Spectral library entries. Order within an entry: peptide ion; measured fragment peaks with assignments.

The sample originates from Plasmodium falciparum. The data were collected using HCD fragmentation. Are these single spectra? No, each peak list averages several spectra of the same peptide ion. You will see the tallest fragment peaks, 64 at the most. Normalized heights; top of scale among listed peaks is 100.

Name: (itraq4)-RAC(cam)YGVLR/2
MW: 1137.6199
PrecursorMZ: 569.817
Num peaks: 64
110.07 4
136.08 5 immonium Y
145.11 5 cleaved tag
156.11 7
158.09 8 y(1)-17
175.12 11 y(1)
198.11 3
271.18 3 y(2)-17
288.20 10 y(2)
291.22 16
301.20 5
334.18 5
376.69 3 b(5)(2+)
402.25 3
404.30 5
405.26 3
420.26 3
426.22 4 b(6)(2+)
426.32 3
426.36 3
438.28 4
444.29 4 y(4)
447.95 5
448.95 5
465.96 4
488.28 4
491.94 28
497.77 5
509.26 4
509.76 5
509.95 4
520.24 3
523.29 3
535.27 3
539.80 8
540.30 8
541.29 3
547.81 3
548.30 29
555.30 5
560.80 8
561.30 100 prec-17(2+)
602.29 3
607.36 3 y(5)
649.28 7
720.32 3
735.34 4 b(5)-17
752.36 10 b(5)
767.39 5 y(6)
781.44 4
823.44 9 a(6)
834.41 3 b(6)-17
838.42 20 y(7)
849.36 6
851.44 13 b(6)
860.41 3
861.41 10
888.49 3
936.52 6 a(7)
964.52 8 b(7)
977.50 7
992.45 9
993.45 11
1860.85 3
Match probability: 99%

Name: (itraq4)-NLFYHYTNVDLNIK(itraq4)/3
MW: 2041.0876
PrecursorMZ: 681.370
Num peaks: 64
110.07 9 immonium H
127.09 14
128.07 10
129.10 11
130.06 6
132.08 11
136.08 27 immonium Y
145.11 18 cleaved tag
173.09 13
175.12 6
181.06 8
230.11 8
235.12 5
259.15 7 b(1)
291.21 74 y(1)
301.13 6 internal YH
373.22 8
388.27 6
390.28 8
392.26 6
404.30 29 y(2)
410.22 6 b(5)(2+)
423.81 11
431.73 5
474.27 5
485.20 6
491.31 14 a(3)
502.26 82
518.34 22 y(3)
519.30 31 b(3)
533.27 7 b(7)-18(2+)
544.87 8
563.33 6
563.41 10
573.30 6
587.35 14
590.29 8 b(8)-18(2+)
590.37 8
599.30 6 b(8)(2+)
600.38 7
603.31 9
609.39 7
614.35 8
615.35 100
631.43 20 y(4)
641.35 7
650.36 7
654.37 13
659.37 13
666.90 8
672.38 10
676.50 10
685.39 6
723.92 10
728.43 58
733.43 8
746.46 16 y(5)
771.44 6
791.43 8 a(5)
819.43 8 b(5)
833.96 7
841.52 9
846.60 6
956.55 8
Match probability: 99%

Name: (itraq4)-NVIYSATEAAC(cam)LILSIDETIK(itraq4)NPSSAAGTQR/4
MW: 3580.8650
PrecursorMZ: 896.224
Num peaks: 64
133.04 42 immonium C(cam)
136.07 12 immonium Y
145.11 13 cleaved tag
173.13 11 internal LS-28
175.12 24 y(1)
198.07 10
199.18 16 internal LI-28
201.12 11 internal LS
212.10 15 internal NP
213.09 17 internal TE-18
227.17 11 internal LI
228.18 12
231.10 13 internal TE
242.11 17
246.13 21 internal C(cam)L-28
259.15 14 b(1)
274.12 15 internal C(cam)L
291.21 14
358.22 52 b(2)
387.20 15 internal C(cam)LI
388.27 13
438.24 45
447.24 17
461.25 13 y(4)
471.30 86 b(3)
502.76 82
511.77 21
532.28 13 y(5)
538.28 13
547.28 54
582.80 22
630.84 34 y(11)(2+)
634.37 66 b(4)
687.38 10 y(12)(2+)
687.88 10 y(12)(2+)+i
690.35 18 y(7)
703.39 28 b(5)-18
721.40 23 b(5)
737.90 25 y(13)(2+)
774.42 34 b(6)-18
777.38 13 y(8)
792.44 36 b(6)
793.92 10
802.93 24
859.94 21 y(15)(2+)
874.43 100 y(9)
875.45 46
876.47 19
893.48 35 b(7)
916.98 16
931.52 13
951.49 10 y(17)-17(2+)
960.00 41 y(17)(2+)
988.47 67 y(10)
1004.51 16 b(8)-18
1016.54 49 y(18)(2+)
1022.52 35 b(8)
1045.56 12
1073.09 16 y(19)(2+)
1073.58 25 y(19)(2+)+i
1093.56 26 b(9)
1164.59 25 b(10)
1233.62 22
1261.68 15
Match probability: 99%

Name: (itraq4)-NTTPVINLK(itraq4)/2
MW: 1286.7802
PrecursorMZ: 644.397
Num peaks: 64
110.07 24
129.10 9
133.04 4
136.08 19
143.10 2
145.11 63 cleaved tag
147.11 3
158.09 4
162.13 3
169.13 9 internal PV-28
173.06 4
175.12 17
197.13 12 internal PV
200.14 3 internal IN-28
201.12 3
216.10 4
226.12 3
228.13 6 internal IN
228.18 11
230.20 5
231.16 6 a(1)
246.19 3
258.19 7
259.15 26 b(1)
289.21 3
291.22 100 y(1)
298.18 3 internal TPV
301.20 5
310.21 6 internal PVI
327.13 4
332.21 5 a(2)
342.19 4 b(2)-18
360.20 14 b(2)
373.20 7
388.27 6
389.23 4
399.21 17
402.25 3
404.30 39 y(2)
405.26 4
414.29 3
417.22 17
424.26 12 internal PVIN
425.23 9
433.25 7 a(3)
436.23 3
443.24 19 b(3)-18
454.28 4
461.25 16 b(3)
501.32 6 y(3)-17
509.35 2
518.34 40 y(3)
537.34 5 internal PVINL
622.39 3
631.43 26 y(4)
635.90 5
657.37 11 b(5)
730.50 6 y(5)
770.46 4 b(6)
810.52 5 y(6)-17
827.55 58 y(6)
928.60 6 y(7)
1029.65 6 y(8)
1143.70 13
Match probability: 99%